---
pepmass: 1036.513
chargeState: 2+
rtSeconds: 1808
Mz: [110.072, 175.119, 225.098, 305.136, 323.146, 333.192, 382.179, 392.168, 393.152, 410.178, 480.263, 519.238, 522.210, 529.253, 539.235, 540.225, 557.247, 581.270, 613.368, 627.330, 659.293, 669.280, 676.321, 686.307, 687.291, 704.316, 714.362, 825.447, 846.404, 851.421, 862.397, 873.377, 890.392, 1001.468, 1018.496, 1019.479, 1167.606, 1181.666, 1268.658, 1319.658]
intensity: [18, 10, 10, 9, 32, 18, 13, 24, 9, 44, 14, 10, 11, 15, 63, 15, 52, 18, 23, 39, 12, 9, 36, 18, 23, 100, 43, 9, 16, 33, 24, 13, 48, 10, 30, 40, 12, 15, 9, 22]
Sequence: LDVNAYQTGPSTPDPAAQVK
Probability correct: 0.80
Other possibilities: GFGHLC(+71.04)VTVPDVRAAC(+71.04)ER (confidence 0.05)
More than one sequence is compatible with the scan.
Precursor neutral mass: 2071.011 Da
Explained peaks (best match): 676.321 is b6, 613.368 is y6, 1167.606 is y12, 1268.658 is y13, 825.447 is y8

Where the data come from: Digestion protease: trypsin. Spectrometer: Q Exactive.